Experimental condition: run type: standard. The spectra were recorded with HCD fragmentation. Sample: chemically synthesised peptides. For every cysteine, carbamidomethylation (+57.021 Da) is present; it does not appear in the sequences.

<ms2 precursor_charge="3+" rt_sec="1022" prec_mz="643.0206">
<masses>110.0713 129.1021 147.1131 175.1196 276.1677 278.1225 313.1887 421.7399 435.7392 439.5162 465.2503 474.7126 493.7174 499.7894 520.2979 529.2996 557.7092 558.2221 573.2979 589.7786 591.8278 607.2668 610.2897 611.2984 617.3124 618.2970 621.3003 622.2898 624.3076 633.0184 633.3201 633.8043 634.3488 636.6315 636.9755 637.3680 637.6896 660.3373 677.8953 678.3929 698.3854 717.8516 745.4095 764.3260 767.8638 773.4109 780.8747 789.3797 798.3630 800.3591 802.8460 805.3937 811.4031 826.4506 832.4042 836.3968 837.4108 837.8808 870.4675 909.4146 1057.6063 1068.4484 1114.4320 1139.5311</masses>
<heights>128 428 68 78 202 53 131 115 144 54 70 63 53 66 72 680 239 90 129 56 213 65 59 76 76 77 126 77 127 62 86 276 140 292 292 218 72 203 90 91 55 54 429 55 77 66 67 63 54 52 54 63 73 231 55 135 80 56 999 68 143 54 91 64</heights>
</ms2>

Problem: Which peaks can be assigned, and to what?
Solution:
| m/z | ion |
|---|---|
| 175.1196 | y1+ +R |
| 276.1677 | y2+ +T |
| 573.2979 | y5+ +PAE |
| 660.3373 | y6+ +S |
| 773.4109 | y7+ +L |
| 870.4675 | y8+ +P |
| 435.7392 | y8++ |
| 499.7894 | y9++ +K |
| 591.8278 | y11++ +PS |
| 617.3124 | b6+ |
| 745.4095 | b7+ +K |
| 421.7399 | b8++ +P |
| 465.2503 | b9++ +S |
| 1057.6063 | b10+ +K |
| 529.2996 | b10++ |
| 677.8953 | b13++ +PLS |
| 826.4506 | b16++ +PAE |
| 520.2979 | b10-H2O++ |
| 313.1887 | internal KPS |
| 678.3929 | b13++ M+1 |

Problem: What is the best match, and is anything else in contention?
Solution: {"GGRAFQKPSKPLSPAETR": "very strong"}

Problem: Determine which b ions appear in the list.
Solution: b6, b7, b8, b9, b10, b13 and b16.

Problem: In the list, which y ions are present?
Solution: y1, y2, y5, y6, y7, y8, y9 and y11.

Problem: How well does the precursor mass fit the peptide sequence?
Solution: The error is -1.9 ppm, given a calculated m/z of 643.0218.